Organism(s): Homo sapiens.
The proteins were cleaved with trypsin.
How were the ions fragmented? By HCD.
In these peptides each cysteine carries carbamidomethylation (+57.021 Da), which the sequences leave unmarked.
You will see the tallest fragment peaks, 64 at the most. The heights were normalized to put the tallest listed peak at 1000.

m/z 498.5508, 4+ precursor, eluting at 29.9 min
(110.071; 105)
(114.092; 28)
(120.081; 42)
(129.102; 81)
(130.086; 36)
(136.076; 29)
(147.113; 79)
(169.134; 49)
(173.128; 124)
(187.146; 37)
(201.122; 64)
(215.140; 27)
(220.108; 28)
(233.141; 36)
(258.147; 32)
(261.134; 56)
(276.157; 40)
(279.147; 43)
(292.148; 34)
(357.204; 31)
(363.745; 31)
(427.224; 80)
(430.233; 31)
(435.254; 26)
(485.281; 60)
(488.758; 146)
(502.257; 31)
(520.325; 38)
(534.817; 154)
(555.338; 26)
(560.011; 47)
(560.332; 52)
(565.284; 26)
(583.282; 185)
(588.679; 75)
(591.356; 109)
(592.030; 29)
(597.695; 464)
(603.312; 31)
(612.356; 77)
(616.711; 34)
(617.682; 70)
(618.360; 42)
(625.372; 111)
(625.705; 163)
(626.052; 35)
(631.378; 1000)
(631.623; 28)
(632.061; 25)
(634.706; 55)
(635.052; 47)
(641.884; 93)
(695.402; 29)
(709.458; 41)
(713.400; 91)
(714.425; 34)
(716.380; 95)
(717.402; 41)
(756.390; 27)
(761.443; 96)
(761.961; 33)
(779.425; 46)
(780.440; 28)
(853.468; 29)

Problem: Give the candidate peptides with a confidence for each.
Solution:
- VTIRPAATLVNEGRPRIK (almost certain)

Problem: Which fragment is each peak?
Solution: {"631.38": "y(17)^3", "597.70": "y(16)^3", "534.82": "y(9)^2", "173.13": "a(2)", "591.36": "y(10)^2", "761.44": "y(14)^2", "641.88": "y(11)^2", "129.10": "y(1)-H2O", "147.11": "y(1)", "201.12": "b(2)", "485.28": "y(8)^2", "560.33": "b(11)-NH3^2", "560.01": "y(15)^3", "709.46": "y(6)-NH3", "187.15": "internal TI-CO", "130.09": "y(1)-NH3", "363.75": "y(6)^2", "215.14": "internal TI"}

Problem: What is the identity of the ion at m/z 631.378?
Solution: For m/z 631.378, the assignment is y(17)^3: the last 17 residues (TIRPAATLVNEGRPRIK), charge 3+.

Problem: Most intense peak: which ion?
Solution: m/z: 631.378 | Ion: y(17)^3 | Description: the last 17 residues (TIRPAATLVNEGRPRIK), charge 3+

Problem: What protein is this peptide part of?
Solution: Protein mono-ADP-ribosyltransferase PARP14 (PARP14, Q460N5), residues 364 to 381.

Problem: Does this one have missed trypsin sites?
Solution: No cut occurred after R16, so the count is 1.